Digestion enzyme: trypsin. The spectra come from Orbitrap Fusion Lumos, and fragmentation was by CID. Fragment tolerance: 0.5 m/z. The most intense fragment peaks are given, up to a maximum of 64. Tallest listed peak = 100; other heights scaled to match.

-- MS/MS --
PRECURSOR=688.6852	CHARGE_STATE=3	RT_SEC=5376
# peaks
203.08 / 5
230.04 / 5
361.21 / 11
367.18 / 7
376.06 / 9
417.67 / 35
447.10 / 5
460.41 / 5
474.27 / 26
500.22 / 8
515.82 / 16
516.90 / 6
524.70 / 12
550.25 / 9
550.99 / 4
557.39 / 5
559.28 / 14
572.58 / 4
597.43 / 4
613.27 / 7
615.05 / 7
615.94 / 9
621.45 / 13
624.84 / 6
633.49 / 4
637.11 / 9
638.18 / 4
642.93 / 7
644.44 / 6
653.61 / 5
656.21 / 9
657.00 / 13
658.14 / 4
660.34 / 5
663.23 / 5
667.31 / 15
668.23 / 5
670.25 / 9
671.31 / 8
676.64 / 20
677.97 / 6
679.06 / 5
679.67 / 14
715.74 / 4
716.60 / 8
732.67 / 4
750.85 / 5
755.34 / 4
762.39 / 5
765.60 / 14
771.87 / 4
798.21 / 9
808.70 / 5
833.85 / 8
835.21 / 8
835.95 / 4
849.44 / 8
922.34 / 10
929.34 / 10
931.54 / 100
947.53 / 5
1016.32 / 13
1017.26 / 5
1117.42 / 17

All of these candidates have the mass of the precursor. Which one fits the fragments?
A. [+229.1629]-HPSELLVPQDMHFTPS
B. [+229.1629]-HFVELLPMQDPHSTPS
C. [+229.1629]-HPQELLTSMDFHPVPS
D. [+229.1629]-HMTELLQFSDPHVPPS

Best fit: C
Match counts for b and y ions: 8 for A, 8 for B, 17 for C and 9 for D.

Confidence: very strong, 99%
Peak assignments:
- b14²⁺, 931.54
- b5²⁺, 417.67
- b6²⁺, 474.27
- y10, 1117.42
- y10²⁺ or b8-H2O²⁺, 559.28
- y9, 1016.32
- b14³⁺, 621.45
- b7²⁺, 524.70
- b4²⁺, 361.21
- y8, 929.34
- b14-H2O²⁺, 922.34
- y7, 798.21
- y11²⁺, 615.94
- b12²⁺, 833.85
- y15²⁺, 849.44
- b1, 367.18
- b6, 947.53
- y2, 203.08
- y9 M+1, 1017.26